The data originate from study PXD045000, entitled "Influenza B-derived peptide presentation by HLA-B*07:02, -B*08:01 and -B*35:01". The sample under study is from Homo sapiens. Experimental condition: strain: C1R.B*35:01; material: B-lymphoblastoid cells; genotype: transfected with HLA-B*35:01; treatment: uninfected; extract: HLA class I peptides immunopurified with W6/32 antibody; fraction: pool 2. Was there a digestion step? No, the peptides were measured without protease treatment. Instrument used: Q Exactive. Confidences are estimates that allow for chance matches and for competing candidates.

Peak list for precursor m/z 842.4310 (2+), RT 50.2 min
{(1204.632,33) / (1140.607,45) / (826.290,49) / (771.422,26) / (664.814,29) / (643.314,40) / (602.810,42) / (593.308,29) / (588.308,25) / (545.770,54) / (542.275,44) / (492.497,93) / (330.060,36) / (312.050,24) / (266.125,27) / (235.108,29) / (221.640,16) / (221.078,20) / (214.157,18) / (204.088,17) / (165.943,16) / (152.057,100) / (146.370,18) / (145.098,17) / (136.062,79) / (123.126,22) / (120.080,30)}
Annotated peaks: 221.078 y2; 266.125 b2; 542.275 b4; 643.314 b5; 771.422 b6; 545.770 b9++; 593.308 b10-H2O++; 120.080 immonium F
Best match: HQYITKM(+15.99)TAIIFSD (confidence 0.90)
Formula: C76H118N18O23S
Calculated monoisotopic mass: 1682.8338 Da
Protein's organism: Homo sapiens
Observed mass: 1682.847 Da
Stretches of unproven order: H1-Q2, Y3-I4, M7-A9, I10-F12, S13-D14